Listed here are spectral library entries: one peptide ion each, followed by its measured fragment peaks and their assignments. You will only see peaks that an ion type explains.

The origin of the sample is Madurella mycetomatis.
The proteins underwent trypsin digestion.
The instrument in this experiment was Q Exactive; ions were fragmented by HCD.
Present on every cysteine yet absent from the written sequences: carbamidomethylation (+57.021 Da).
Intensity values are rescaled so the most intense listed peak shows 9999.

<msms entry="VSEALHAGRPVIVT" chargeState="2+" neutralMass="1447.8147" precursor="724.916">
<mz>159.112 169.097 187.108 288.120 298.140 316.150 359.192 387.186 401.204 475.277 501.270 509.777 510.276 559.309 609.337 615.853 637.333 741.462 812.498 949.567 1062.648 1133.674</mz>
<intensity>793 1240 1474 2917 3964 1957 1011 973 898 1575 2846 1234 1344 2837 1360 1529 1112 3759 9174 9999 2195 1717</intensity>
<label>"a2" "b2-H2O" "b2" "internal SEA" "b3-H2O" "b3" "a4" "b4" "internal SEAL" "y9++" "b10-NH3++" "b10++" "b10++ 13C" "b11++" "a6" "b12++" "b6" "y7" "y8" "y9" "y10" "y11"</label>
</msms>
ID confidence: 99%